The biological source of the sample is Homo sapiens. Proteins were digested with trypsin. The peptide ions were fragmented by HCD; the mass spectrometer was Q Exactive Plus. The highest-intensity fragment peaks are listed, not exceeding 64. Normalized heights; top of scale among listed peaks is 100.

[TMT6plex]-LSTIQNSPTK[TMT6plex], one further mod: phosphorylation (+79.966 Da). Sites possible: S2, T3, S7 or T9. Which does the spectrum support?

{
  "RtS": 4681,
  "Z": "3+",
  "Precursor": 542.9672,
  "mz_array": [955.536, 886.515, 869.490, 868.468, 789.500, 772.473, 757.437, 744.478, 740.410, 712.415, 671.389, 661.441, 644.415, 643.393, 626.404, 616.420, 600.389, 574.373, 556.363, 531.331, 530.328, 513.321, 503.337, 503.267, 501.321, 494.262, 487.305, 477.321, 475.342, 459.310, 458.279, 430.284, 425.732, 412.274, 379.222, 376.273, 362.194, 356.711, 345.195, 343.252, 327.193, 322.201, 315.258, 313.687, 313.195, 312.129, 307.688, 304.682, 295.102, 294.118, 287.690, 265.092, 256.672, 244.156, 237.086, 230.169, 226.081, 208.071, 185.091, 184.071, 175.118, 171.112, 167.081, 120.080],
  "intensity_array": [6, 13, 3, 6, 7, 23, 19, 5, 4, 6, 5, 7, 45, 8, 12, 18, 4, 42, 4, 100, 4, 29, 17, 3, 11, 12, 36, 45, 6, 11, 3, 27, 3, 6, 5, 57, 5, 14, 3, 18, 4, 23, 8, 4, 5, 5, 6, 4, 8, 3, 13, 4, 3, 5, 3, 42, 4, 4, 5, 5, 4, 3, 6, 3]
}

What is seen for y3++ at 287.690, y2 at 477.321 and y3 at 574.373 fits S7 and does not fit T9. The modification must be on S7, not on T3, to fit b3 at 531.331, b4 at 644.415 and b5 at 772.473. S7 fits b2 at 430.284, b3 at 531.331 and b4 at 644.415; the alternative, S2, fails to. The location is S7: [TMT6plex]-LSTIQNS[Phospho]PTK[TMT6plex].

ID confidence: 99%
Annotated peaks: 531.331 [b3] | 376.273 [y1] | 644.415 [b4] | 477.321 [y2] | 230.169 [cleaved tag] | 574.373 [y3] | 513.321 [b3-H2O] | 430.284 [b2] | 772.473 [b5] | 322.201 [y4-H3PO4++] | 757.437 [y5-H3PO4] | 616.420 [a4] | 343.252 [b1] | 503.337 [a3] | 886.515 [b6] | 287.690 [y3++] | 626.404 [b4-H2O] | 459.310 [y2-H2O] | 315.258 [a1] | 643.393 [y4-H3PO4] | 955.536 [b7-H3PO4] | 412.274 [b2-H2O] | 744.478 [a5] | 379.222 [y5-H3PO4++] | 556.363 [y3-H2O] | 869.490 [b6-NH3]